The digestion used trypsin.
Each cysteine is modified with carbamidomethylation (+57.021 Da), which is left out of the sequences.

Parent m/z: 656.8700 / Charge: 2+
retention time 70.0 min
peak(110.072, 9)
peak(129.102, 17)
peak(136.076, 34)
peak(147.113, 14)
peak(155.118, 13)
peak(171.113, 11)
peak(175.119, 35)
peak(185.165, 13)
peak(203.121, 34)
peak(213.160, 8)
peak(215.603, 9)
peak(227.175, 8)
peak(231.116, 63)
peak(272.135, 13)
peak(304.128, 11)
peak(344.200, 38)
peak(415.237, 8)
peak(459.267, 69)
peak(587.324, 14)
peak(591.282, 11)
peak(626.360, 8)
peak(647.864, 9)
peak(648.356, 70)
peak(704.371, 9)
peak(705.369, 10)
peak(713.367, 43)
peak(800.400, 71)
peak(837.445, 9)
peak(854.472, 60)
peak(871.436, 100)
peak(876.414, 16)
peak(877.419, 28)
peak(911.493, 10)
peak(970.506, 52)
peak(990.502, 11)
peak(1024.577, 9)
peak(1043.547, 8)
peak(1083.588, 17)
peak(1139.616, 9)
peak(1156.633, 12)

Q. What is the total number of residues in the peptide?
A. The peptide has 11 residues.

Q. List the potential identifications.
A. RIINEIDGINR
Certainty: 0.99

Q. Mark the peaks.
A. 175.119 y1 | 272.135 y2-NH3 | 459.267 y4 | 626.360 b5 | 647.864 precursor-H2O++ | 648.356 precursor-NH3++ | 837.445 b7-NH3 | 854.472 b7 | 911.493 b8 | 1024.577 b9 | 1043.547 y9 | 1156.633 y10